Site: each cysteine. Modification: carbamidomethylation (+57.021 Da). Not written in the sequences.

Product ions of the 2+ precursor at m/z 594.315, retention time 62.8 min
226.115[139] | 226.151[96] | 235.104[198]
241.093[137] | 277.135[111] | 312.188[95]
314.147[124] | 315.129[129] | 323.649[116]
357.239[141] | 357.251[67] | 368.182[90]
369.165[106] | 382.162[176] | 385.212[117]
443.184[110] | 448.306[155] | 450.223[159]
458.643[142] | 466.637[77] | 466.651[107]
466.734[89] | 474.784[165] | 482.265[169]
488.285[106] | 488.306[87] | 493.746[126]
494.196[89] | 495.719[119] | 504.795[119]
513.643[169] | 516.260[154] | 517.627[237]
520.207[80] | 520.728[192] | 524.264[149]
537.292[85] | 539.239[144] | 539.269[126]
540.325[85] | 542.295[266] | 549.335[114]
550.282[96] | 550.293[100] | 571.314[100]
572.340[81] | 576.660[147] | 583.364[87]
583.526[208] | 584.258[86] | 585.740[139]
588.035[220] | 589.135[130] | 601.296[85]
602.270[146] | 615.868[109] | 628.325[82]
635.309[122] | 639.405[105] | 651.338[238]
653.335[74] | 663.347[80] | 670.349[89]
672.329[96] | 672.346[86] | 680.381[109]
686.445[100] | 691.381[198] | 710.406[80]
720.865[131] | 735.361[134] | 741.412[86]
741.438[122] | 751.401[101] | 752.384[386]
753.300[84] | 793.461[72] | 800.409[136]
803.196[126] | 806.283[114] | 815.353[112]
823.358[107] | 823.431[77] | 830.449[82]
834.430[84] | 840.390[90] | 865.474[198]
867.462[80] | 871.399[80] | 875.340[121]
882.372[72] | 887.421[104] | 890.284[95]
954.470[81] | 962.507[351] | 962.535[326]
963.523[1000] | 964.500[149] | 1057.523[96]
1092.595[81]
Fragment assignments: 226.12: b2, 368.18: y6-NH3++, 385.21: y3-H2O, 537.29: b5, 550.29: y4, 651.34: y5, 735.36: y6-NH3, 752.38: y6, 865.47: y7, 962.54: y8
Sequences that fit:
  PQPITTFQQK (likely, 80%)
Measured neutral mass: 1186.615 Da

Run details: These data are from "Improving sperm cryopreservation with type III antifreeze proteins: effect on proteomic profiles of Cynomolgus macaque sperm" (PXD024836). Sample conditions: organism: Macaca fascicularis; material: sperm. Digestion: trypsin. Instrument: timsTOF Pro.